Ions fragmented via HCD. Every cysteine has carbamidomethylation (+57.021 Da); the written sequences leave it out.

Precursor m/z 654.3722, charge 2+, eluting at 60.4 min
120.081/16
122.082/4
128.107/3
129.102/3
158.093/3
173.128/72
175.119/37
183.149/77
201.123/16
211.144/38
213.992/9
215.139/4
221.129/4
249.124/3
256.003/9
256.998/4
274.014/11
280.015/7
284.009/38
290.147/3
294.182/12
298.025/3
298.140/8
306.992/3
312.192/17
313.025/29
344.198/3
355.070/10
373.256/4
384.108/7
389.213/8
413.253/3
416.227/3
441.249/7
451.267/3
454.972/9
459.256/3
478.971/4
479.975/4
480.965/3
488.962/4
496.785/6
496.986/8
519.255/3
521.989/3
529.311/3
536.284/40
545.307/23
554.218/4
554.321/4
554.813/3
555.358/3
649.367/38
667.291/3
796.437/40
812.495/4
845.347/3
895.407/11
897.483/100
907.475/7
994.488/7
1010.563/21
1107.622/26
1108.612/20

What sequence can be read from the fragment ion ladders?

The precursor at m/z 654.3722, charge 2+, has a neutral mass of 1306.730 Da.

We read the y series from the C-terminus, starting from water plus a proton (19.018):
y1 175.119: +156.101 = R
y2 290.147: +115.028 = D
y3 389.213: +99.066 = V
y4 536.284: +147.071 = F
y5 649.367: +113.083 = L/I
y6 796.437: +147.070 = F
y7 897.483: +101.046 = T
y8 1010.563: +113.080 = L/I
y9 1107.622: +97.059 = P
The whole peptide (MH+) lies 200.12 above the last y ion, matching a gap consistent with L/I + S, or T + V

Putting the steps together: {200.12}PLTFLFVDR. This is not a full sequence. Read L as L or I.

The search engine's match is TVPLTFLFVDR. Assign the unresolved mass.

The gap of 200.12 is TV, calculated 200.116.
The peptide's calculated mass is 1306.729 Da.

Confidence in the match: 0.99
Matched peaks: 897.483 [y7] | 183.149 [int PL-CO] | 173.128 [a2] | 796.437 [y6] | 536.284 [y4] | 211.144 [int PL] | 649.367 [y5] | 175.119 [y1] | 1107.622 [y9] | 545.307 [y9-H2O^2] | 1010.563 [y8] | 312.192 [int PLT] | 120.081 [Imm-F] | 201.123 [b2] | 294.182 [int PLT-H2O] | 389.213 [y3] | 496.785 [y8-H2O^2] | 554.321 [y9^2] | 221.129 [int TF-CO] | 215.139 [int LT] | 249.124 [int TF] | 519.255 [y4-NH3] | 290.147 [y2] | 158.093 [y1-NH3]